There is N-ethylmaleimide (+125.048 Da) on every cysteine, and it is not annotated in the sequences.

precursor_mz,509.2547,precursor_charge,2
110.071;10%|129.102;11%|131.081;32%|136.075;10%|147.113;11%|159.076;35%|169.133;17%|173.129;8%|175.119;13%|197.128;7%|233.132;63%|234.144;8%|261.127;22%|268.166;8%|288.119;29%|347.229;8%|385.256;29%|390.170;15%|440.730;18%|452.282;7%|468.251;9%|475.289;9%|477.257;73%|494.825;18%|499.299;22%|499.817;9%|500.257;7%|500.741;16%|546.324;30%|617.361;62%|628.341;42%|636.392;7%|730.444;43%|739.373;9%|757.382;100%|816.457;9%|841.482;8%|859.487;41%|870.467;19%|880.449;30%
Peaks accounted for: 175.119 = y1, 197.128 = b2-CH4SO, 233.132 = a2, 261.127 = b2, 385.256 = y3, 390.170 = b3, 477.257 = precursor-CH4SO++, 499.299 = y4, 500.741 = precursor-NH3++, 628.341 = y5, 739.373 = y6-H2O, 757.382 = y6, 870.467 = y7
What it could be:
1. M[Oxidation]LEENPLR	99%
Modifications: oxidation on M1
Chemical formula: C42H72N12O15S
Calculated mass: 1016.4961 Da
Precursor error: -1.2 ppm
Bonds covered: 6 of 7
Neutral mass: 1016.495 Da
Order not shown by the fragments: P6-L7
Probably mixed in: SAELAAQLSK (2+, m/z 509.28): 147.113 = y1, 159.076 = b2, 234.144 = y2, 288.119 = b3, 347.229 = y3, 475.289 = y4, 546.324 = y5, 617.361 = y6, 730.444 = y7, 859.487 = y8

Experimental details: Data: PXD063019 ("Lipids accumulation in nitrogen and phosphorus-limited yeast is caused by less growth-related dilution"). Species in the dataset: Yarrowia lipolytica and Rhodotorula toruloides. Sample details: strain: IFO0880; material: cells; method: label-free data-dependent acquisition, Orbitrap Fusion Lumos. Cleavage enzyme: trypsin. Fragmentation type: HCD.